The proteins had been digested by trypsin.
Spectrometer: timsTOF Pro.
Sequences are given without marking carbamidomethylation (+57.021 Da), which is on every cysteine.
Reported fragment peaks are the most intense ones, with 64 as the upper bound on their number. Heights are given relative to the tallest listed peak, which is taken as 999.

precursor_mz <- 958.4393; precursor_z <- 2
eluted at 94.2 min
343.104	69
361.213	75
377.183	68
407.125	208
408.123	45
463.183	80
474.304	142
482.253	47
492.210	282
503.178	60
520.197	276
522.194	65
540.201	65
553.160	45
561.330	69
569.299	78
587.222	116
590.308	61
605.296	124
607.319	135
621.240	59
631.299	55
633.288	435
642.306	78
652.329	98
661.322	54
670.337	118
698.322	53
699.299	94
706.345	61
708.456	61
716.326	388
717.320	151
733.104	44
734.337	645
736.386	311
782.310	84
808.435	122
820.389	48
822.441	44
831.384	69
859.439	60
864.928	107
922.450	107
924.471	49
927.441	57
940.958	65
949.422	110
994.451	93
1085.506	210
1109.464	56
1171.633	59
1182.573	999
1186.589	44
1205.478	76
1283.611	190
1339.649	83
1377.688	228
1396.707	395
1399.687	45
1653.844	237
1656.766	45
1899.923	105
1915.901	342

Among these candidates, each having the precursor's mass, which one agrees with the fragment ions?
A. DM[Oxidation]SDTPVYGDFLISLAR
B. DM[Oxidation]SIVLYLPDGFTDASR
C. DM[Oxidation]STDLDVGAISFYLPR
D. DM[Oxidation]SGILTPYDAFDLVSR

Final answer: D, DM[Oxidation]SGILTPYDAFDLVSR.

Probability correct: 90%
Ions assigned:
* 361.213 = y3
* 474.304 = y4
* 736.386 = y6
* 922.450 = y8
* 1085.506 = y9
* 1182.573 = y10
* 1283.611 = y11
* 642.306 = y11++
* 1396.707 = y12
* 1653.844 = y15
* 407.125 = b4
* 520.197 = b5
* 633.288 = b6
* 734.337 = b7
* 831.384 = b8
* 994.451 = b9
* 1109.464 = b10
* 670.337 = b7-CH4SO
* 716.326 = b7-H2O
* 492.210 = a5
* 1915.901 = precursor